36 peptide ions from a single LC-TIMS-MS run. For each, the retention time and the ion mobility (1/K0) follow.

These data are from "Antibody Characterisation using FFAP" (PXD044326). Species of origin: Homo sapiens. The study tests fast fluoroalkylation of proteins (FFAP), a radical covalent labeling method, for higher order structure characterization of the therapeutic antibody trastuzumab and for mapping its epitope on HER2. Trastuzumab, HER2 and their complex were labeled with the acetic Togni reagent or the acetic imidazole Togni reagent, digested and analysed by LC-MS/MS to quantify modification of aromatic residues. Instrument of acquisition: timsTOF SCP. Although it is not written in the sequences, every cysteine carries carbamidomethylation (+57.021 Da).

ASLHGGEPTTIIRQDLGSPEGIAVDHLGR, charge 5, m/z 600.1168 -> 1/K0 0.893, RT 24.9 min
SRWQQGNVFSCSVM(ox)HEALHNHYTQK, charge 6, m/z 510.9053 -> 1/K0 0.788, RT 16.1 min
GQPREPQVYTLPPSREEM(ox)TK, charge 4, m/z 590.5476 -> 1/K0 0.852, RT 14.8 min
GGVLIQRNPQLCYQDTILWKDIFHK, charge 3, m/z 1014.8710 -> 1/K0 1.102, RT 31.5 min
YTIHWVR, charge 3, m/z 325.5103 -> 1/K0 0.704, RT 15.9 min
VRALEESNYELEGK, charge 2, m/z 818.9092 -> 1/K0 1.054, RT 14.0 min
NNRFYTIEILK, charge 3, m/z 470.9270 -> 1/K0 0.770, RT 24.6 min
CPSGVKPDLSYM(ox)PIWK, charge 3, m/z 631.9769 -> 1/K0 0.855, RT 23.8 min
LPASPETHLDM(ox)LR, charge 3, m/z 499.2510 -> 1/K0 0.831, RT 16.6 min
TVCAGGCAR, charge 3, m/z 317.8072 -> 1/K0 0.689, RT 7.9 min
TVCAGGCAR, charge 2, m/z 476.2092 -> 1/K0 0.780, RT 7.8 min
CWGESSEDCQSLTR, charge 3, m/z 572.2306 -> 1/K0 0.841, RT 13.8 min
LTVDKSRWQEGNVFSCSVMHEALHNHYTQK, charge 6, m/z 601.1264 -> 1/K0 0.735, RT 23.1 min
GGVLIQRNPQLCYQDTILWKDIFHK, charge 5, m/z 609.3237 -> 1/K0 0.860, RT 31.5 min
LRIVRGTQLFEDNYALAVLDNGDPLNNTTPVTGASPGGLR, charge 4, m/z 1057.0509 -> 1/K0 0.985, RT 32.9 min
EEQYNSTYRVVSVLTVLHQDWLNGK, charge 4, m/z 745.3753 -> 1/K0 0.965, RT 36.0 min
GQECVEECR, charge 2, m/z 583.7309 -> 1/K0 0.853, RT 8.1 min
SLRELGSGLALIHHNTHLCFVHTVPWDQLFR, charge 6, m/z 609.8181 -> 1/K0 0.921, RT 31.8 min
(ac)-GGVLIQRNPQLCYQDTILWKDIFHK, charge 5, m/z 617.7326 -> 1/K0 0.858, RT 33.0 min
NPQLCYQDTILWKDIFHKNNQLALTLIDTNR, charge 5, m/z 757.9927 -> 1/K0 0.921, RT 33.9 min
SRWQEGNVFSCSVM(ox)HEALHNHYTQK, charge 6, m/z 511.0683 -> 1/K0 0.637, RT 15.8 min
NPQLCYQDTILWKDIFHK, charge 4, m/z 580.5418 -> 1/K0 0.840, RT 31.7 min
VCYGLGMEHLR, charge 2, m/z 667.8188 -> 1/K0 0.970, RT 18.3 min
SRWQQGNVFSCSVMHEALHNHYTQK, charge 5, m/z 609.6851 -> 1/K0 0.858, RT 21.6 min
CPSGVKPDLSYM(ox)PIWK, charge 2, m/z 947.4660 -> 1/K0 1.128, RT 23.7 min
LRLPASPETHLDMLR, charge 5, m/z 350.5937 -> 1/K0 0.722, RT 23.6 min
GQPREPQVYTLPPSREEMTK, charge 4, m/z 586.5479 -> 1/K0 0.763, RT 17.3 min
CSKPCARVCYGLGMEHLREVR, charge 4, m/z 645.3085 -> 1/K0 0.937, RT 15.5 min
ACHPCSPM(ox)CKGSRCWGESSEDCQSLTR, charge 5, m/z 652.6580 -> 1/K0 0.829, RT 11.3 min
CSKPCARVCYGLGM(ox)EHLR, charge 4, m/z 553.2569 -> 1/K0 0.864, RT 12.9 min
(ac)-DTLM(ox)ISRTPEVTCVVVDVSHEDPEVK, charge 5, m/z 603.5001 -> 1/K0 0.876, RT 24.9 min
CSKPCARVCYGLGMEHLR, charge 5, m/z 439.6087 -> 1/K0 0.793, RT 15.0 min
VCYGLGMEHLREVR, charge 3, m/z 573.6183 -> 1/K0 0.855, RT 18.0 min
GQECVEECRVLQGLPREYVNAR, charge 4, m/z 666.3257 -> 1/K0 0.908, RT 23.2 min
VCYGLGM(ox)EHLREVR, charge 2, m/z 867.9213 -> 1/K0 1.117, RT 14.3 min
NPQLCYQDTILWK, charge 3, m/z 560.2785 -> 1/K0 0.831, RT 27.4 min